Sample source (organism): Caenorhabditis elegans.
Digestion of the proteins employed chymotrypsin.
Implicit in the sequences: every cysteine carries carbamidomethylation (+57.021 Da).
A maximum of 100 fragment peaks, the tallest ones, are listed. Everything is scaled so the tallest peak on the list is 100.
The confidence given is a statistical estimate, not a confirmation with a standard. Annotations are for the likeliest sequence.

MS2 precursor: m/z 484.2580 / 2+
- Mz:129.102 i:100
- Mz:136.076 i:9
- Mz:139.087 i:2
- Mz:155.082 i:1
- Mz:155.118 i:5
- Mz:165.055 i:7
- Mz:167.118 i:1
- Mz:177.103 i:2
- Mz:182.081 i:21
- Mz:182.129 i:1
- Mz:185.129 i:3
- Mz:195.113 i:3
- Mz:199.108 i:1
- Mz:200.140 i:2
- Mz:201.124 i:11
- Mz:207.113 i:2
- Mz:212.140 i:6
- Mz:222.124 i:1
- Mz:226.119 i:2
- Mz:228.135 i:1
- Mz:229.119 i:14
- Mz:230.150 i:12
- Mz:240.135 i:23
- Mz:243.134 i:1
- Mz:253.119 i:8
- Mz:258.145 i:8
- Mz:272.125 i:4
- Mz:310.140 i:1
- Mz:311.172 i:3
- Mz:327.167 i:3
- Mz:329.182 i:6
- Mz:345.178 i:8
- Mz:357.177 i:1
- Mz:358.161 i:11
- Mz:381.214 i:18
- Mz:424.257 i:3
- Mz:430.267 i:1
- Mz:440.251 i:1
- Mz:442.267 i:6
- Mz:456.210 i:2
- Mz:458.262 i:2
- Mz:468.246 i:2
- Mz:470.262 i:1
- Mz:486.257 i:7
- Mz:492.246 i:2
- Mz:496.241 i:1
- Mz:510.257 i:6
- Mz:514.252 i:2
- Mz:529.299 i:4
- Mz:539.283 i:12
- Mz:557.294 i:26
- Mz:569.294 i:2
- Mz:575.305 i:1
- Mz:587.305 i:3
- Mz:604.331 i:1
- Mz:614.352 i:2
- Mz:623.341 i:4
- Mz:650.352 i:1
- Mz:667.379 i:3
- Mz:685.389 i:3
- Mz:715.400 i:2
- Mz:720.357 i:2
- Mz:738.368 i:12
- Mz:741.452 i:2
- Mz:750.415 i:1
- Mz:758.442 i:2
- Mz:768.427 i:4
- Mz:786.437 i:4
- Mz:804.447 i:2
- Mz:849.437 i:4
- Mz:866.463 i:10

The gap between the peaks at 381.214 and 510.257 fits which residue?
The residue matching the gap of 129.043 is glutamate (E), residue mass 129.043.

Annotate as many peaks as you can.
182.081 y1, 253.119 y2, 381.214 y3, 510.257 y4, 623.341 y5, 738.368 y6, 866.463 y7, 230.150 b2, 345.178 b3, 458.262 b4, 587.305 b5, 715.400 b6, 786.437 b7, 492.246 y4-H2O, 720.357 y6-H2O, 849.437 y7-NH3, 212.140 b2-H2O, 327.167 b3-H2O, 440.251 b4-H2O, 569.294 b5-H2O, 768.427 b7-H2O, 430.267 a4, 758.442 a7, 311.172 internal EKA-H2O, 329.182 internal EKA, 358.161 internal DLE, 442.267 internal LEKA, 486.257 internal KDLE, 136.076 immonium Y

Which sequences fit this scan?
TKDLEKAY
Confidence: confident, 99%
Could also be: nothing close

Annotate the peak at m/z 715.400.
m/z 715.400 corresponds to b6, i.e. the first 6 residues (TKDLEK), charge 1+.

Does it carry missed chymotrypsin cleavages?
The enzyme failed to cut after L4, giving a count of 1.